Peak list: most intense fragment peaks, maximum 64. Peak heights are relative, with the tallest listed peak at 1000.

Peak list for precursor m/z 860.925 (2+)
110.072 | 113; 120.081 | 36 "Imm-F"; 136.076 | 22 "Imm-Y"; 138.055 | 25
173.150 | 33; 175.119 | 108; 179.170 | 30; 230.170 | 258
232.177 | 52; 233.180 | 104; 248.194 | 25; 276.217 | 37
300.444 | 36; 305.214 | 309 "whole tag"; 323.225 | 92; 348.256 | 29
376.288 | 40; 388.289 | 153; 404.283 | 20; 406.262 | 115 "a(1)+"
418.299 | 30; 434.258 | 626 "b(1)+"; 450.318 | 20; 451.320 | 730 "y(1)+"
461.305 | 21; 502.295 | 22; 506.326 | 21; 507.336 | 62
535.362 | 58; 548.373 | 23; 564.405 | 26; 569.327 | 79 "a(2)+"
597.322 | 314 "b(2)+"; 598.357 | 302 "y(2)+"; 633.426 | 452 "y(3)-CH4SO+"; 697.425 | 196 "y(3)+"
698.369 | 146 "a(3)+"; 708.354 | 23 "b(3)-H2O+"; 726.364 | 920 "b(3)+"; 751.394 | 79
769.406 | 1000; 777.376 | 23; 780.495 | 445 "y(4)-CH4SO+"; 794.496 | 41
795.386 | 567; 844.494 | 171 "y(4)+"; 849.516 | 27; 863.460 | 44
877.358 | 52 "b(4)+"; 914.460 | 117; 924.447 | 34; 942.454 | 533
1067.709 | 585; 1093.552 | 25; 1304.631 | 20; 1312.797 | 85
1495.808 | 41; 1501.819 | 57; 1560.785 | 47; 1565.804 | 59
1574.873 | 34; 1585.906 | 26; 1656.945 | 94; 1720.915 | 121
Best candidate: [TMTpro]-EYEC[Trioxidation]FVM[Oxidation]K[TMTpro] (highly likely)
Molecular formula: C63[13C]14H119N11[15N]4O24S2
Monoisotopic mass: 1719.8345 Da
Matched intensity: 49%
Backbone bonds with an ion: 7 of 7
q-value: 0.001
Precursor neutral mass: 1719.835 Da
Order taken from the database: none

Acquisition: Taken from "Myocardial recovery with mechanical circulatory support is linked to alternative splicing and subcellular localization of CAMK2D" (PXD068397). The sample was prepared from Homo sapiens. Cleaved with trypsin. MS instrument: Q Exactive HF-X. Peaks come from MaxQuant's processed lists, in which most multiply charged fragments are given as 1+.